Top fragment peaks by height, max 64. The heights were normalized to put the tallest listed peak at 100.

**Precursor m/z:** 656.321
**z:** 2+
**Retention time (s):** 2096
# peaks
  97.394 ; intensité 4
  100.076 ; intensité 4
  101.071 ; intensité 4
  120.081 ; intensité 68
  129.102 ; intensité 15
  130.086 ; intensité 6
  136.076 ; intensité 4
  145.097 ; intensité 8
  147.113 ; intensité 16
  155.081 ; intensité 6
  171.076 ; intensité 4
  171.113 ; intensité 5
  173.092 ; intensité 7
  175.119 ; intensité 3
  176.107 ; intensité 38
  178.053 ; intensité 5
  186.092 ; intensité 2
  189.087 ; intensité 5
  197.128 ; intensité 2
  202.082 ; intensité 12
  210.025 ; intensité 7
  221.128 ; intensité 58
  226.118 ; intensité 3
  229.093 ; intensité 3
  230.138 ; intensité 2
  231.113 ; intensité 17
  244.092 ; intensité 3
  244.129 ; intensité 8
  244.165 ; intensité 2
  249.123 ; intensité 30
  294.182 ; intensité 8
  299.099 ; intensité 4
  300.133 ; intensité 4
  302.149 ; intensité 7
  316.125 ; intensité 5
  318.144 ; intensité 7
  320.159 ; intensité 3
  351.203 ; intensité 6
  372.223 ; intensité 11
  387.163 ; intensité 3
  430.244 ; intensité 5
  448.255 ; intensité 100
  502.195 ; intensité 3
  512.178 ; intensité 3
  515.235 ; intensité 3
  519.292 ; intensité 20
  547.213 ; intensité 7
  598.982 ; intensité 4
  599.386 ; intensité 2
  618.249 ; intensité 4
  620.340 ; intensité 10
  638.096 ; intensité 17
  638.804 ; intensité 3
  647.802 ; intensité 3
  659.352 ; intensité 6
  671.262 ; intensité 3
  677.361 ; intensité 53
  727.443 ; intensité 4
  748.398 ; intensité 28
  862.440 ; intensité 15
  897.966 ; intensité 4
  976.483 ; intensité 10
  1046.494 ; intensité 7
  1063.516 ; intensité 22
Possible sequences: {"FTSNNAGTAPGFK": 0.99}
Modifications: none
Elemental formula: C58H86N16O19
Calculated monoisotopic mass: 1310.6255 Da
Explained intensity: 79%
Residues whose order the peaks leave open: F1-T2
Explained peaks:
120.08	Imm-F
129.10	y1-H2O
130.09	y1-NH3
145.10	internal TA-CO
147.11	y1
155.08	internal PG
171.08	internal TS-H2O
173.09	internal TA
189.09	internal TS
202.08	internal SN
221.13	a2
226.12	internal APG
229.09	internal NN
231.11	b2-H2O
249.12	b2
294.18	y2
300.13	internal NNA
302.15	internal PGF
316.13	internal SNN
318.14	b3-H2O
351.20	y3
387.16	internal SNNA
430.24	y4-H2O
448.26	y4
519.29	y5
547.21	b5-NH3
618.25	b6-NH3
620.34	y6
647.80	p-NH3^2
659.35	y7-H2O
677.36	y7
748.40	y8
862.44	y9
976.48	y10
1046.49	y11-NH3
1063.52	y11

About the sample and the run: Material from Porites lobata was analysed. Reciprocal transplant experiment with lobe coral colonies from a polluted nearshore site and a less polluted offshore site, testing whether the populations are locally adapted. Fragments of three colonies per population were back- or cross-transplanted for 30 days (4 origin-by-site treatments) and the coral host proteome was compared. Experimental condition: material: coral fragment; extract: host S9 post-mitochondrial protein fraction, tryptic digest. Proteins were cut into peptides with trypsin. How were the spectra acquired? On Q Exactive, using HCD.